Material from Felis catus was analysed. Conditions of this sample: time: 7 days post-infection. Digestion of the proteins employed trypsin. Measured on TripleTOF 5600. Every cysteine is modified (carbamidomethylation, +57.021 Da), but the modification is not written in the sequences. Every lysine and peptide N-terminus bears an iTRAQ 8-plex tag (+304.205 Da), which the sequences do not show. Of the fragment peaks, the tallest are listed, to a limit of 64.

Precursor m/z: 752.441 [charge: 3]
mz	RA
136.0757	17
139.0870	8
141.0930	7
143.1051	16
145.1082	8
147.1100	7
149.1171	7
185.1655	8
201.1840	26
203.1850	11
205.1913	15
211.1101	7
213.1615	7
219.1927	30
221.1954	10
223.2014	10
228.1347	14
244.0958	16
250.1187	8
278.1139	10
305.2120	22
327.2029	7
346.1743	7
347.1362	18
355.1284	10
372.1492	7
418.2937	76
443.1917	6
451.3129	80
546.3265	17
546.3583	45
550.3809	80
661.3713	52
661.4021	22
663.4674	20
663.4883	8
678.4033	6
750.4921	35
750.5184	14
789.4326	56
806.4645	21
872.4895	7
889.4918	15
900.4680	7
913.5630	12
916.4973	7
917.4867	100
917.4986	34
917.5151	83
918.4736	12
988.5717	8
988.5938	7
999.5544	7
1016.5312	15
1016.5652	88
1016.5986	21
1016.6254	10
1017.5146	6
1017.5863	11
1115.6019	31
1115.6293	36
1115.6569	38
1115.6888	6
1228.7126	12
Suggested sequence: LQDQQVVINYSIVK (almost certain, 99%)
PTMs: only the fixed ones
Elemental formula: C88[13C]14H171N25[15N]2O29
Theoretical neutral mass: 2254.3146 Da
Intensity explained: 53%
Bond coverage: 13 of 13
Protein: Ena/VASP-like protein (EVL, A0ABI7ZIZ3)
Position in protein: 56-69
Protein's organism: Felis catus
Observed mass: 2254.301 Da
Residues the ladder does not order: none
Interpreted peaks: 451.3129 -> y1, 550.3809 -> y2, 663.4674 -> y3, 750.4921 -> y4, 913.5630 -> y5, 418.2937 -> b1, 546.3583 -> b2, 661.3713 -> b3, 789.4326 -> b4, 917.4986 -> b5, 1016.5652 -> b6, 1115.6293 -> b7, 1228.7126 -> b8, 661.4021 -> y9-NH3²⁺, 900.4680 -> b5-NH3, 999.5544 -> b6-NH3, 988.5717 -> a6, 228.1347 -> internal-QV, 250.1187 -> internal-NY-CO, 278.1139 -> internal-NY, 327.2029 -> internal-QVV, 372.1492 -> internal-QDQ, 136.0757 -> imm Y, 305.2120 -> intact tag